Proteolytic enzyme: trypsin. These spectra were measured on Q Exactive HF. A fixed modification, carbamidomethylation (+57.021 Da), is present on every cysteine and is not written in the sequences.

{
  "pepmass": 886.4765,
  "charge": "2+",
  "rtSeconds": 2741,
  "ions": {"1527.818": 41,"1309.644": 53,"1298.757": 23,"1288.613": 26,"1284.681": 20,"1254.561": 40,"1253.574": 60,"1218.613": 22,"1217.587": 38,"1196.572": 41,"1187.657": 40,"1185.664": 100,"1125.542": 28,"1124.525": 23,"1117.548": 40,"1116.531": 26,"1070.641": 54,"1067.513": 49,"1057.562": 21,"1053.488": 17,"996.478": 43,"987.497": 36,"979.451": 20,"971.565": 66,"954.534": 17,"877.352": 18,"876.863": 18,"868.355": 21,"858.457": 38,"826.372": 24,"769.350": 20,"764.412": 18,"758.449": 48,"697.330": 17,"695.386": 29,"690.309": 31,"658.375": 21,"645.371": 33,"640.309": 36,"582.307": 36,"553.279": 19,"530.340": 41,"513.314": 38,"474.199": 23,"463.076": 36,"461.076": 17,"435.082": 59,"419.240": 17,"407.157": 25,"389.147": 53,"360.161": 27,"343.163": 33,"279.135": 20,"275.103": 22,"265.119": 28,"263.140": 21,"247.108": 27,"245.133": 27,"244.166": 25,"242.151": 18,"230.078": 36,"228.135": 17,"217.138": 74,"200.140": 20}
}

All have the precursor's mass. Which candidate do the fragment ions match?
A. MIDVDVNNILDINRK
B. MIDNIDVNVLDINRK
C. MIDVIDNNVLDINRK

It is B, MIDNIDVNVLDINRK. Matching b and y ions: 7 for A, 12 for B and 8 for C.

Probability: 99%
Fragment matches:
y10 1185.664
a2 217.138
y8 971.565
y9 1070.641
y6 758.449
b9-H2O 996.478
y4 530.340
y13 1527.818
y4-NH3 513.314
y5 645.371
IDN internal 343.163
b3 360.161
b2 245.133
b4 474.199
y11 1298.757
y13 2+ 764.412
y8-NH3 954.534